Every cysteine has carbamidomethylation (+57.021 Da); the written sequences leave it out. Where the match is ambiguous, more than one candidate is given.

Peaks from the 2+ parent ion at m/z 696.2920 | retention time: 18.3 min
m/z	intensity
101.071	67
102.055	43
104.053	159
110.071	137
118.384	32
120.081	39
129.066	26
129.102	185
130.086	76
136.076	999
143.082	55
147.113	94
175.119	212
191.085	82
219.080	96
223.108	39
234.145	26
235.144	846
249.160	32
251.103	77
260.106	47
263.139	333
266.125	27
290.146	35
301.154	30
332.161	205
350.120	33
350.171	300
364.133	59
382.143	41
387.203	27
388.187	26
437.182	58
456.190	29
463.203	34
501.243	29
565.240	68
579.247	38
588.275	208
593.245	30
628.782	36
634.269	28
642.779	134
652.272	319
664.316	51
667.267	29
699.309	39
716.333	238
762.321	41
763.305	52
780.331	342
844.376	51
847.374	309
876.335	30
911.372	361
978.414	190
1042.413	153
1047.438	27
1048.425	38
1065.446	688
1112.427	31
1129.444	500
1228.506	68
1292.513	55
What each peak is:
| m/z | ion |
|---|---|
| 101.071 | imm(Q) |
| 104.053 | imm(M) |
| 136.076 | imm(Y) |
| 175.119 | y1 |
| 191.085 | int. SM-CO |
| 219.080 | int. SM |
| 223.108 | int. YS-CO |
| 235.144 | a2 |
| 251.103 | int. YS |
| 260.106 | int. MQ |
| 263.139 | b2 |
| 290.146 | y2 |
| 332.161 | b3-H2O |
| 350.120 | int. SMM |
| 350.171 | b3 |
| 364.133 | int. YSM-H2O |
| 382.143 | int. YSM |
| 437.182 | y3 |
| 456.190 | y7(2+) |
| 463.203 | b4-H2O |
| 501.243 | y4-CH4SO |
| 565.240 | y4 |
| 588.275 | y5-CH4SO |
| 652.272 | y5 |
| 716.333 | y6-CH4SO |
| 762.321 | y6-H2O |
| 763.305 | y6-NH3 |
| 780.331 | y6 |
| 847.374 | y7-CH4SO |
| 911.372 | y7 |
| 978.414 | y8-CH4SO |
| 1042.413 | y8 |
| 1065.446 | y9-CH4SO |
| 1112.427 | y9-NH3 |
| 1129.444 | y9 |
| 1228.506 | y10-CH4SO |
| 1292.513 | y10 |
Proposed sequence: VYSMMQSQM(ox)DR - 0.99
Chemical formula: C55H90N16O20S3
Monoisotopic mass: 1390.5679 Da
Error: +1.1 ppm
Explained intensity: 84%
Neutral mass: 1390.569 Da
Residues the ladder does not order: none

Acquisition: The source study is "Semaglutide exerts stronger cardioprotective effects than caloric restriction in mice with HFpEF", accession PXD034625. Source species: Mus musculus. Proteins from plasma digested with trypsin, peptides fractionated offline (Dionex Ultimate 3000), separated by Easy-nLC 1200 and measured on Orbitrap Exploris 480 or Q Exactive HF; DDA library runs, DIA for samples. Protease: trypsin. The experiment used HCD for fragmentation.